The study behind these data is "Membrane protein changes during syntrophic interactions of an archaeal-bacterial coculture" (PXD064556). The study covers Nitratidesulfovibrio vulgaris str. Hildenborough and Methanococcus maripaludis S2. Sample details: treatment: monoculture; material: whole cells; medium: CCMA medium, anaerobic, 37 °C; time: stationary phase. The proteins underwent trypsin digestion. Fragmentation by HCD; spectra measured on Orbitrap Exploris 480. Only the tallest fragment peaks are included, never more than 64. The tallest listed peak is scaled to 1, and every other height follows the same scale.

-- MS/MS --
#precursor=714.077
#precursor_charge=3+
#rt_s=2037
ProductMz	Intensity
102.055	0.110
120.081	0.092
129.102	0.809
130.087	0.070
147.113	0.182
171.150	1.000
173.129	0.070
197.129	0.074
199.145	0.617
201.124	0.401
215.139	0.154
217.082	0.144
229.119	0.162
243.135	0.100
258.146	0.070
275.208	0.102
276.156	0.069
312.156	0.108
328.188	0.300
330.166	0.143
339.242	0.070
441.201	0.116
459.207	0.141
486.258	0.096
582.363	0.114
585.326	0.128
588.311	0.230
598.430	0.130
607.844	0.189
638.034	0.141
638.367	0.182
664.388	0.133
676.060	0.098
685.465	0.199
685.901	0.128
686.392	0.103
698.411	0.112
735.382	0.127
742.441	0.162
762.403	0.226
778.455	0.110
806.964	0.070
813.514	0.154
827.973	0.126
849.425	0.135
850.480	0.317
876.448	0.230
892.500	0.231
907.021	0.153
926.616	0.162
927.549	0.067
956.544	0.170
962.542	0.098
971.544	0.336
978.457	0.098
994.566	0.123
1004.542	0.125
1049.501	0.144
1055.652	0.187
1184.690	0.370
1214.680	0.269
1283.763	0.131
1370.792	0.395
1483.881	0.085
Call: VVEISEISVEEIQSPILKK
ID confidence: very strong
Other contenders: n/a
Mods: none | Monoisotopic mass: 2139.2039 Da | Intensity explained: 63% | Source protein: Large ribosomal subunit protein eL20 (rpl18a, Q6M157) | Measured neutral mass: 2139.209 Da
Labelled peaks: 102.055: immonium E | 129.102: y1-H2O | 130.087: y1-NH3 | 147.113: y1 | 171.150: a2 | 173.129: int(IS-CO) | 199.145: b2 | 201.124: int(IS) | 215.139: int(EI-CO) | 217.082: int(SE) | 229.119: int(VE) | 243.135: int(EI) | 275.208: y2 | 312.156: int(EIS-H2O) | 328.188: b3 | 330.166: int(EIS) | 459.207: int(EISE) | 598.430: y5 | 685.465: y6 | 685.901: y12(2+) | 742.441: y13(2+) | 806.964: y14(2+) | 813.514: y7 | 850.480: y15(2+) | 907.021: y16(2+) | 962.542: y17-H2O(2+) | 971.544: y17(2+) | 1055.652: y9 | 1184.690: y10 | 1283.763: y11 | 1370.792: y12 | 1483.881: y13
Another precursor seems to contribute: SKGPVLPVSEVAENFGADVAR [z=3] - 582.363: b6 | 588.311: y6 | 735.382: y7 | 849.425: y8 | 994.566: b10 | 1049.501: y10